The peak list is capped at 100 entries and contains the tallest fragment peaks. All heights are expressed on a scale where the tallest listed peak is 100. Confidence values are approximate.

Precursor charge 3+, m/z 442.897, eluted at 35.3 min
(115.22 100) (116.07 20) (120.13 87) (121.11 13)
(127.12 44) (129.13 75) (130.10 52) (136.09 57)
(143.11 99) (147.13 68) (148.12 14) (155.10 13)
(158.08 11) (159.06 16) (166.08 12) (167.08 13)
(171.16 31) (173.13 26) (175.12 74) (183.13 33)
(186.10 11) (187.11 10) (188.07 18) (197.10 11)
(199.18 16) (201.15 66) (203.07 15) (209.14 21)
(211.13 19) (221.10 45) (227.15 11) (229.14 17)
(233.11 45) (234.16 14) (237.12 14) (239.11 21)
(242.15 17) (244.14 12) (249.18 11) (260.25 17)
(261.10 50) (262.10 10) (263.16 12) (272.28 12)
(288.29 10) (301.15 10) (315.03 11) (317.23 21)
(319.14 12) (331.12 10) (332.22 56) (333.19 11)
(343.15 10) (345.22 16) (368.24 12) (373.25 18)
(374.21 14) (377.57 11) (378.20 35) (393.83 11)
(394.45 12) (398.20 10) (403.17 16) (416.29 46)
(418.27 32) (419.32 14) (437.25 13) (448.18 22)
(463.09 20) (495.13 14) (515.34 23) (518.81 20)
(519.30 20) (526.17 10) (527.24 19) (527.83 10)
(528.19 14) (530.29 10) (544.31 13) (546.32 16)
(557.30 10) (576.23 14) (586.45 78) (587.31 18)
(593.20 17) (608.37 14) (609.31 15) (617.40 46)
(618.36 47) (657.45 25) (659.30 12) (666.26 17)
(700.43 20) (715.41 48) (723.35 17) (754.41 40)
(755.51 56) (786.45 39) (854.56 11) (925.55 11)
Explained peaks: 147.13 [y1 +K] | 260.25 [y2 +L] | 317.23 [y3 +G] | 418.27 [y4 +T] | 546.32 [y5 +Q] | 617.40 [y6 +A] | 754.41 [y7 +H] | 378.20 [y7++] | 527.24 [y10++ +EAV] | 143.11 [b2 +AA] | 403.17 [b4 +ME] | 129.13 [y1-H2O]
Proposed peptide: AAMEAVHAQTGLK
Confidence: 99%
Close rivals: nothing close
PTMs: none; Cleavages seen: 10 of 12; Protein match: Anoctamin transmembrane domain-containing protein (AB1Y20_013285, A0AB34INU6); Species: Prymnesium parvum; Observed mass: 1325.669 Da; Order not shown by the fragments: A5-V6

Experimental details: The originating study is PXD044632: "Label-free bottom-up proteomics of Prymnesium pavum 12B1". Sample species: Prymnesium parvum. The digesting enzyme was trypsin. Peptides were fragmented with HCD and the spectra were recorded on Orbitrap Fusion. Expect fragment mass errors of up to 0.5 m/z.